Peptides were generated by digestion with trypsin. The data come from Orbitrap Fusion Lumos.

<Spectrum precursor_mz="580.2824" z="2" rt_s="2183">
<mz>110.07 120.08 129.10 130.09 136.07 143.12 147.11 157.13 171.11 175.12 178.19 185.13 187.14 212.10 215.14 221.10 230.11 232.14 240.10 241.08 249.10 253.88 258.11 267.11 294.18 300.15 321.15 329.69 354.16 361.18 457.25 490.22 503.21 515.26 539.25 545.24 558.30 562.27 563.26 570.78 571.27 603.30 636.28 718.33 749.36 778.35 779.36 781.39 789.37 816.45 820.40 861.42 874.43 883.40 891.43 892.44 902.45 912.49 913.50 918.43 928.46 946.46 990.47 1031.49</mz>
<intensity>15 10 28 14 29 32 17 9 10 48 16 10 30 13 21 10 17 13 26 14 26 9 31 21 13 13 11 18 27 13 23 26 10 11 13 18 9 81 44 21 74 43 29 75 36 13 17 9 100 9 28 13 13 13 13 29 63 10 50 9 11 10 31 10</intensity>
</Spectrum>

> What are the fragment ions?
175.12 = y1; 232.14 = y2; 361.18 = y3; 490.22 = y4; 603.30 = y5; 718.33 = y6; 789.37 = y7; 902.45 = y8; 1031.49 = y9; 258.11 = b2; 240.10 = b2-H2O; 241.08 = b2-NH3; 354.16 = b3-NH3; 539.25 = b5-H2O; 230.11 = a2; 571.27 = parent-H2O²⁺; 300.15 = int IAD

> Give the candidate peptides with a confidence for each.
QEIADIEEGR
How sure: firm

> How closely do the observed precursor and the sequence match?
The deviation from the calculated m/z of 580.2831 is -1.2 ppm.

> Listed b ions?
b2.

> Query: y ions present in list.
y1, y2, y3, y4, y5, y6, y7, y8 and y9.

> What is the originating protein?
Glycine dehydrogenase (decarboxylating), mitochondrial (GLDC, P23378), residues 928 to 937.